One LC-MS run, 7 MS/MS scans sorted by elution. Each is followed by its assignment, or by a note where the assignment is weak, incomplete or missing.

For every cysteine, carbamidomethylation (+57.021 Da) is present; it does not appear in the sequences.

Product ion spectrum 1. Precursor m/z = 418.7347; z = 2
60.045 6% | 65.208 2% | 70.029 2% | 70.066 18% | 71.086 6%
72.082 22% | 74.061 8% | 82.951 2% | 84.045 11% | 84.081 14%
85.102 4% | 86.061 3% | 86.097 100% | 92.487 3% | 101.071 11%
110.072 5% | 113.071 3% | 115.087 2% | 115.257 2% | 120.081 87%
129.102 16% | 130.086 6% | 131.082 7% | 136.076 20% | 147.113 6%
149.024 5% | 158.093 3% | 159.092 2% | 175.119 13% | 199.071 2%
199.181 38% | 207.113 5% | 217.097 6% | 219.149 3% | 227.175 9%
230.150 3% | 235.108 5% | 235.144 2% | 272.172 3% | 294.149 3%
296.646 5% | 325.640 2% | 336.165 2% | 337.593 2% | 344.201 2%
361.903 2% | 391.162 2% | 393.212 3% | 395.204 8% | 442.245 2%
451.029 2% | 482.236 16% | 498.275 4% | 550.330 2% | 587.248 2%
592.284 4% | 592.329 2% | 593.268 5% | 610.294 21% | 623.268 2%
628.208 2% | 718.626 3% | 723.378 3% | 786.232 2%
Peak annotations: y1 +R (175.119), y3 +GY (395.204), y4 +S (482.236), y5 +Q (610.294), y6 +L (723.378), b2 +LL (227.175), y1-NH3 (158.093), y5-H2O (592.284), y5-NH3 (593.268), y5-H2O^2+ (296.646), a2 (199.181), imm. S (60.045), imm. Q-NH3 (84.045), imm. L/I (86.097), imm. Q (101.071), imm. Y (136.076)
Likeliest peptide: LLQSGYR 85%
Modifications: none; Calculated mass: 835.4552 Da; Protein match: STEAP family member 4 (STEAP4, A0A671TTR3); Protein positions: 50-56

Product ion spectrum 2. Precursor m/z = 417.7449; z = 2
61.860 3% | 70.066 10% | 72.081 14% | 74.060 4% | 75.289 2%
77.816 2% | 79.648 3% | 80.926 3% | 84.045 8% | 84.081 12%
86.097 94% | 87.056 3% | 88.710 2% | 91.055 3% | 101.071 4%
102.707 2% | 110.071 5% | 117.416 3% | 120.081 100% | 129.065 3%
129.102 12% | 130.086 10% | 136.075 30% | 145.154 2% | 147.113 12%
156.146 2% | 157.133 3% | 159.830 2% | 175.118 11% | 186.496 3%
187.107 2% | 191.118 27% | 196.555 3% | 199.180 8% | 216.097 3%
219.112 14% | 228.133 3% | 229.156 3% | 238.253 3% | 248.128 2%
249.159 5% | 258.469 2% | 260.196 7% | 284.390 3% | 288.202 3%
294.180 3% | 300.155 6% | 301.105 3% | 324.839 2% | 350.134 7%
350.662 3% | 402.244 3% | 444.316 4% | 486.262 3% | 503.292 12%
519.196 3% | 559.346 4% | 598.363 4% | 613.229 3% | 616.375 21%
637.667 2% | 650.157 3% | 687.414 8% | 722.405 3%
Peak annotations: y1 +R (175.118), y2 +L (288.202), y3 +N (402.244), y4 +T (503.292), y5 +L (616.375), y6 +A (687.414), b2 +FA (219.112), y4-NH3 (486.262), y5-H2O (598.363), a2 (191.118), int(TN) (216.097), int(NL) (228.133), imm. T (74.060), imm. L/I (86.097), imm. N (87.056), imm. F (120.081)
Likeliest peptide: FALTNLR 95%
Modifications: none; Calculated mass: 833.4759 Da

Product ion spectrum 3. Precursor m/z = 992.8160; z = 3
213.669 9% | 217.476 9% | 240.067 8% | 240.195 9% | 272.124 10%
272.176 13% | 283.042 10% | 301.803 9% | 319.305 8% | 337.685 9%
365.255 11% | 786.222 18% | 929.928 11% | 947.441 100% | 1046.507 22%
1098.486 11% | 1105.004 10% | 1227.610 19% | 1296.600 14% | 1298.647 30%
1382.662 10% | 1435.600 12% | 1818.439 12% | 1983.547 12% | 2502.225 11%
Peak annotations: y10 (947.441), y11 +V (1046.507), y13 +SY (1296.600), b11 (1227.610), b12 +A (1298.647), a2 (272.176)
Likeliest peptide: WITSAEGHFVVAPSPTSYVPTSGNAASDK 60%

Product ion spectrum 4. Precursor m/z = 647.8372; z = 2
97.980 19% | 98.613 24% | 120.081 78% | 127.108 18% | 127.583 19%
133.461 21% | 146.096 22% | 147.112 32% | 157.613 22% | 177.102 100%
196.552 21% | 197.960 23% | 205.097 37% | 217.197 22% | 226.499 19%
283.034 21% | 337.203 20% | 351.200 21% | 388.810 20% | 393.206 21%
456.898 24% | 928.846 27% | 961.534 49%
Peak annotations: no assignments
Likeliest peptide: unidentified

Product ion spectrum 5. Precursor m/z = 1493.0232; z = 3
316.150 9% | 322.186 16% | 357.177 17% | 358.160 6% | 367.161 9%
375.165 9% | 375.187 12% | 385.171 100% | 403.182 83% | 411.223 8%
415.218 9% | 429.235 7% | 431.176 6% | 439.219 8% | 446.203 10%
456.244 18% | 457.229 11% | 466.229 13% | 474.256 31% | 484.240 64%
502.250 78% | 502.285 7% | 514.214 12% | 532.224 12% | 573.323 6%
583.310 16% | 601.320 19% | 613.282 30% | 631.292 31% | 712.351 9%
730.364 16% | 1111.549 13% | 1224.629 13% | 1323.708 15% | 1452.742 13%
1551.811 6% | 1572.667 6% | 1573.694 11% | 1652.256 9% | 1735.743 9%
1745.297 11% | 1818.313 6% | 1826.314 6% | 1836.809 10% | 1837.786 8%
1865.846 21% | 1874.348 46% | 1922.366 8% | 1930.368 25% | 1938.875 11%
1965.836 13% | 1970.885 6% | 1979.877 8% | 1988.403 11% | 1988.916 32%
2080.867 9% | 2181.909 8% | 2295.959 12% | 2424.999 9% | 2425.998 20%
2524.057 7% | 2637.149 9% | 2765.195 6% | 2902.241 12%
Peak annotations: no assignments
Likeliest peptide: none found

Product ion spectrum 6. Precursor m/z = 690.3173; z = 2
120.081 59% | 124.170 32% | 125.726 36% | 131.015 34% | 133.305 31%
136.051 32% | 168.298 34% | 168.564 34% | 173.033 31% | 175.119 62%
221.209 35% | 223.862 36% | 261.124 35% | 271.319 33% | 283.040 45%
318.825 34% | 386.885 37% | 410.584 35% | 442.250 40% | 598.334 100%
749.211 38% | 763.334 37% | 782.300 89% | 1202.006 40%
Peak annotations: no assignments
Likeliest peptide: unassigned

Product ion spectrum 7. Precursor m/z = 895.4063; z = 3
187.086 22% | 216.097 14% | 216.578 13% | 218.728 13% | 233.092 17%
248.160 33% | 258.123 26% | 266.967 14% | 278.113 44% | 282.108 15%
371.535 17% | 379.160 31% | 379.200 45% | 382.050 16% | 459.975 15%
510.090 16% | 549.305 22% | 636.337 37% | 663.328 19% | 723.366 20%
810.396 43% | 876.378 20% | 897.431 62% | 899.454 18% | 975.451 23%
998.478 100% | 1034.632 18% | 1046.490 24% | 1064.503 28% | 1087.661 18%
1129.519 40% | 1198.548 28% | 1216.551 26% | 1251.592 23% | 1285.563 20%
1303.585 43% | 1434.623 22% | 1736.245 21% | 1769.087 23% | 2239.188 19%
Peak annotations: y2 +TK (248.160), y3 +M (379.200), y5 +GL (549.305), y6 +S (636.337), y7 +S (723.366), y8 +S (810.396), y9 +S (897.431), y10 +T (998.478), y11 +M (1129.519), y12 +S (1216.551), y13 +S (1303.585), y14 +M (1434.623), b2 +YN (278.113), b3 +T (379.160), b9 (1064.503), y12-H2O (1198.548), y13-H2O (1285.563), b7-H2O (876.378), b8-H2O (975.451), b9-H2O (1046.490), int(NT) (216.097), int(AW) (258.123)
Likeliest peptide: YNTWTDIVAWMSSMTSSSSGLMTK 99%
Modifications: none; Calculated mass: 2683.1968 Da; Protein match: Carboxypeptidase B (CPB1, A0A671XNG6); Protein positions: 118-141

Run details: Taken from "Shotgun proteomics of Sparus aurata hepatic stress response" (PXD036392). The sample was obtained from Sparus aurata. Recorded for this sample: material: liver; trial: overcrowding; time: 54 days. enzyme=trypsin. Note that the instrument was Q Exactive.